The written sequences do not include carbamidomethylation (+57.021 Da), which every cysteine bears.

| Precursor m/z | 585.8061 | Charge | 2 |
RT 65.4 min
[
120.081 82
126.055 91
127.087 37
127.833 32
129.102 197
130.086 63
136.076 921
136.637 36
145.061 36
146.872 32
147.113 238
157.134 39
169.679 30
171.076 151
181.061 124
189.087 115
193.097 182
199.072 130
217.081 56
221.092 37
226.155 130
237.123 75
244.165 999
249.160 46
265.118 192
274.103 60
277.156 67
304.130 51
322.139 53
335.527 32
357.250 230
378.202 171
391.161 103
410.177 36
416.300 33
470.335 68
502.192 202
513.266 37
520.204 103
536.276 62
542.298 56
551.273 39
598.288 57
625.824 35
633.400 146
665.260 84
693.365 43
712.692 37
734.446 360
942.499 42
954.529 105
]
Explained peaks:
147.11 → y1
244.17 → y2
357.25 → y3
470.34 → y4
633.40 → y5
734.45 → y6
954.53 → y8
217.08 → b2
274.10 → b3
129.10 → y1-H2O
130.09 → y1-NH3
226.16 → y2-H2O
199.07 → b2-H2O
520.20 → b5-H2O
189.09 → a2
145.06 → int(SG)
193.10 → int(GY-CO)
221.09 → int(GY)
237.12 → int(YT-CO)
249.16 → int(YI-CO)
265.12 → int(YT)
277.16 → int(YI)
304.13 → int(GYT-H2O)
322.14 → int(GYT)
378.20 → int(TYI)
136.08 → Imm-Y
Candidate: ESGYTYILPK
ID confidence: firm
Modifications: none
Formula: C55H83N11O17
Explained intensity: 76%
Bond coverage: 8 of 9
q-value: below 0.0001
Protein: Pre-mRNA-processing-splicing factor 8 (LOC113502029, A0A7E5WFK0)
Protein positions: 2126-2135
Order not fixed by the main ion series: E1-S2

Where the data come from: Species sampled: Trichoplusia ni. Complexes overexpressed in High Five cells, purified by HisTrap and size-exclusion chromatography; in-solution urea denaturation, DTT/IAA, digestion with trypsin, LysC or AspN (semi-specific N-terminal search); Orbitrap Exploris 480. The sample: strain: High Five cells; material: purified recombinant human UBR4/KCMF1/CALM1 complex with copurified insect proteins; extract: HisTrap affinity and size-exclusion purification. Proteins were proteolysed with trypsin. These are HCD spectra acquired on Orbitrap Exploris 480.